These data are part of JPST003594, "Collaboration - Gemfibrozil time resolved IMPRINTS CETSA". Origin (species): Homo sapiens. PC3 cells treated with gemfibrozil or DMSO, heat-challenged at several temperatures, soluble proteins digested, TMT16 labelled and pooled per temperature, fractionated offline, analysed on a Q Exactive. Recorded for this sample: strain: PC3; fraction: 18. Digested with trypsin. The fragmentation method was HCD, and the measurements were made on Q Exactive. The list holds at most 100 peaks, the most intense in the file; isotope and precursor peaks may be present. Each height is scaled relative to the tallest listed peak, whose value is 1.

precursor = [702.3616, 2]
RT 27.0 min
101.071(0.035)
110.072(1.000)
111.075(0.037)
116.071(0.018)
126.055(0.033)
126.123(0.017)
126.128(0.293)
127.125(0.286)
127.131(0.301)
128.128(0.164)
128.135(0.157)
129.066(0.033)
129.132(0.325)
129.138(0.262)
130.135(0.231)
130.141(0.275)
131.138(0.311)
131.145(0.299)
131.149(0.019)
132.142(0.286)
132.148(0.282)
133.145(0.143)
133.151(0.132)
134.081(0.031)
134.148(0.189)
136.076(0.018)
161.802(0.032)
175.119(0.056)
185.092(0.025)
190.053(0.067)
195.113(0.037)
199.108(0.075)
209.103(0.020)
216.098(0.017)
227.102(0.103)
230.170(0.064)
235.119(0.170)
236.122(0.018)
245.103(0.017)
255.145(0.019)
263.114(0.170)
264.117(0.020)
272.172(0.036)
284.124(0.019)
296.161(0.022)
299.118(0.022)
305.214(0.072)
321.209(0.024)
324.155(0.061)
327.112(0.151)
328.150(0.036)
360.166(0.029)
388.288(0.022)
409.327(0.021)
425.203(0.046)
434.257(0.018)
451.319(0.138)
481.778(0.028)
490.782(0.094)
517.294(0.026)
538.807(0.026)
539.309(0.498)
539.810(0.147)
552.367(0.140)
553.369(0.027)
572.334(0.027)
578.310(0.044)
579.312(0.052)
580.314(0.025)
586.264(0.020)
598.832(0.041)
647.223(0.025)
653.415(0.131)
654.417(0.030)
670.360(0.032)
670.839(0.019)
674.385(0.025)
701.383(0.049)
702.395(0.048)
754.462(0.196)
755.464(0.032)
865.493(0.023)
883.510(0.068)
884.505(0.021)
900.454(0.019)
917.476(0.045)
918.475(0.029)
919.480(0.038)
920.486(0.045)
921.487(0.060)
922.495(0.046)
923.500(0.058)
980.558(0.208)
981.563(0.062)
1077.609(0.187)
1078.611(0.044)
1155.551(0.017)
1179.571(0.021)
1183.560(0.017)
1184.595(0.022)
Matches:
1. [Acetyl]-M[Oxidation]HPPETTTK[TMTpro] (prob. 0.99)
Modified residues: acetylation on the N-terminus, oxidation on M1 and a TMTpro tag on K9; Elemental formula: C54[13C]7H99N13[15N]2O20S; Calculated monoisotopic mass: 1402.7087 Da; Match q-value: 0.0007; Source protein: Solute carrier family 12 member 6 (SLC12A6, Q9UHW9); Position in protein: 1-9; Organism: Homo sapiens
Matched peaks: {"110.072": "immonium H", "539.309": "y7 2+", "129.132": "reporter", "131.138": "reporter", "127.131": "reporter", "131.145": "reporter", "126.128": "reporter", "132.142": "reporter", "127.125": "reporter", "132.148": "reporter", "130.141": "reporter", "129.138": "reporter", "130.135": "reporter", "980.558": "y6", "754.462": "y4", "134.148": "reporter", "1077.609": "y7", "235.119": "int. HP", "263.114": "b2-CH4SO", "128.128": "reporter", "128.135": "reporter", "327.112": "b2", "539.810": "y7 2+ isotope", "133.145": "reporter", "552.367": "y2", "451.319": "y1", "133.151": "reporter", "653.415": "y3", "227.102": "int. PE", "490.782": "y6 2+", "199.108": "int. PE-CO", "305.214": "tag ion", "883.510": "y5", "190.053": "b1", "981.563": "y6 isotope", "324.155": "int. PPE", "425.203": "int. PPET", "1078.611": "y7 isotope", "598.832": "y8-H2O 2+", "195.113": "int. PP", "111.075": "immonium H isotope", "328.150": "int. PET", "755.464": "y4 isotope", "670.360": "p-CH4SO 2+", "654.417": "y3 isotope", "360.166": "b3-CH4SO", "481.778": "y6-H2O 2+", "553.369": "y2 isotope", "865.493": "y5-H2O", "299.118": "a2", "884.505": "y5 isotope", "264.117": "b2-CH4SO isotope", "586.264": "b5-CH4SO", "131.149": "reporter", "236.122": "int. HP isotope", "126.123": "reporter"}